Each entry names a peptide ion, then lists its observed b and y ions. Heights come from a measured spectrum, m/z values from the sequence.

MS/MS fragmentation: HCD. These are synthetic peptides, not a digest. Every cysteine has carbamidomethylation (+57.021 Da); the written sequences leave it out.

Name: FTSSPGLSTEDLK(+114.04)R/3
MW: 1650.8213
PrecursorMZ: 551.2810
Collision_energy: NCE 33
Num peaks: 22
175.119 15 y1
249.123 36 b2
336.155 2 b3
387.709 1 y5++
417.257 13 y2
423.187 3 b4
438.233 6 y6++
481.749 3 y7++
530.341 27 y3
538.291 2 y8++
566.801 2 y9++
577.262 10 b6
615.328 100 y10++
645.368 44 y4
658.844 10 y11++
690.346 3 b7
774.410 39 y5
875.458 36 y6
962.490 61 y7
1075.574 8 y8
1132.596 16 y9
1229.648 8 y10

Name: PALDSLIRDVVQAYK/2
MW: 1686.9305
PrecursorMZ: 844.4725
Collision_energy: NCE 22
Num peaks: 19
147.113 14 y1
310.176 32 y2
381.213 19 y3
397.208 14 b4
509.272 22 y4
608.340 8 y5
646.372 54 y11++
654.370 32 b12++
689.888 100 b13++
707.409 19 y6
760.428 11 y13++
771.420 32 b14++
981.536 22 b9
1080.605 12 b10
1179.673 17 b11
1291.737 10 y11
1307.732 15 b12
1378.769 25 b13
1541.832 16 b14

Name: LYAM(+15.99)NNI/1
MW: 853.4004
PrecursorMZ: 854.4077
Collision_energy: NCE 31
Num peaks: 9
246.145 9 y2
277.155 59 b2
348.192 100 b3
360.188 22 y3
495.227 39 b4
507.223 14 y4
578.260 11 y5
609.270 11 b5
723.313 11 b6